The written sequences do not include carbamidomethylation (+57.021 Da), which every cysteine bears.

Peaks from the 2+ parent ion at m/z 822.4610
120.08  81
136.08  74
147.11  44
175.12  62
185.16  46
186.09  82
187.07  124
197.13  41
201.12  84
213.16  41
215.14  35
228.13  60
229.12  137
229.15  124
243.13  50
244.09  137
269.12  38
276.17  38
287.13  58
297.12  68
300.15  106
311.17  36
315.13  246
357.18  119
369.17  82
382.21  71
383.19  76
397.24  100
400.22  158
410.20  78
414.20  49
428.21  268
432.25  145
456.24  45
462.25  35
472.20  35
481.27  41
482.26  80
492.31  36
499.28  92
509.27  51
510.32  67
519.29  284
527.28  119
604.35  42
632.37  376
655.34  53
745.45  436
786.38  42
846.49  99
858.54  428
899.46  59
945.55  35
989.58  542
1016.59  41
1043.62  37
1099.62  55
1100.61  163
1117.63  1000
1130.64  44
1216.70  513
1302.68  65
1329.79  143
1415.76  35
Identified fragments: y1+ +R at 175.12 | y2+ +T at 276.17 | y4+ +GV at 432.25 | y5+ +S at 519.29 | y6+ +L at 632.37 | y7+ +I at 745.45 | y8+ +L at 858.54 | y9+ +M at 989.58 | y10+ +Q at 1117.63 | y11+ +V at 1216.70 | y12+ +L at 1329.79 | b3+ +AGG at 186.09 | b4+ +E at 315.13 | b5+ +L at 428.21 | b6+ +V at 527.28 | b7+ +Q at 655.34 | b8+ +M at 786.38 | b9+ +L at 899.46 | y10-H2O+ at 1099.62 | y10-NH3+ at 1100.61 | b4-H2O+ at 297.12 | b5-H2O+ at 410.20 | b6-H2O+ at 509.27 | a4+ at 287.13 | a5+ at 400.22 | a6+ at 499.28 | internal LV-CO at 185.16 | internal GE at 187.07 | internal LS at 201.12 | internal LV at 213.16 | internal EL-CO at 215.14 | internal VQ at 228.13 | internal EL at 243.13 | internal GGE at 244.09 | internal GEL at 300.15 | internal GGEL at 357.18
Peptide matches: {"AGGELVQMLILSGVTR": "99%"}
PTMs: none; Molecular formula: C71H126N20O22S; Monoisotopic mass: 1642.9076 Da; Explained intensity: 79%; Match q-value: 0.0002; Protein match: Rab GDP dissociation inhibitor (LOC116301660, A0A6P8IIN4); Protein positions: 82-97; Specificity: one end was not made by the enzyme

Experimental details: Source organism: Actinia fragacea. Experimental condition: extract: SDT buffer protein extract, trypsin digest. Proteins were proteolysed with trypsin. Which instrument? Q Exactive HF.